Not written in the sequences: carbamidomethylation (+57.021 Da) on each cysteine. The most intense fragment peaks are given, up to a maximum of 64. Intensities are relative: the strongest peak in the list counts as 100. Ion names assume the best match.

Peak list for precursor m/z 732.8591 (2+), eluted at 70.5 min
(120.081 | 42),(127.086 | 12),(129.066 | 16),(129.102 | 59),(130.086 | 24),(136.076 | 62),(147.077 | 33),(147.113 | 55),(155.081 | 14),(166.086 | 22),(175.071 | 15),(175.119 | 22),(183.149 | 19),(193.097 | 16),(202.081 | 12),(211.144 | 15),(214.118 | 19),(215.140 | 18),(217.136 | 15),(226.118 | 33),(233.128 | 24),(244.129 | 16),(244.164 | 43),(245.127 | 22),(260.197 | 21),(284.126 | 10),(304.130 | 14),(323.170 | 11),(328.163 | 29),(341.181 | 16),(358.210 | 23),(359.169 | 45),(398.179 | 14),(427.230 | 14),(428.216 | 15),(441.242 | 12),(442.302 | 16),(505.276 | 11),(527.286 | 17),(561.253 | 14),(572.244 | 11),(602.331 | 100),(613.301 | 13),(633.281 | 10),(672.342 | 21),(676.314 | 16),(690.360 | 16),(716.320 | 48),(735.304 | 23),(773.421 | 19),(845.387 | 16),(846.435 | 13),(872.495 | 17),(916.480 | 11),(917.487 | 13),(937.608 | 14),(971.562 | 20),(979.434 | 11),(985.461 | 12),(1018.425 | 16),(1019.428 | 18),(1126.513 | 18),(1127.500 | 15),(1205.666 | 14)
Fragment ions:
ion	m/z
y1 +K	147.113
y2 +L	260.197
y8	979.434
y9 +F	1126.513
y11^2 +PQ	676.314
b2 +LP	211.144
y1-H2O	129.102
y1-NH3	130.086
a2	183.149
F immonium	120.081
Rank 1: LPQFDSQMEELK, probability 99%
Modified residues: none; Formula: C64H101N15O22S; Theoretical neutral mass: 1463.6966 Da; Mass error: +4.8 ppm; Matched intensity: 20%; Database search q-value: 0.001; Neutral mass: 1463.704 Da

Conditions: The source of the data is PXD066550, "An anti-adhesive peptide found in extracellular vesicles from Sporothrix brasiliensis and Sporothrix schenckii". The sample analysed here came from Sporothrix sp. Peptides were generated by digestion with trypsin. Fragment spectra were generated by HCD and measured on Orbitrap Exploris 480.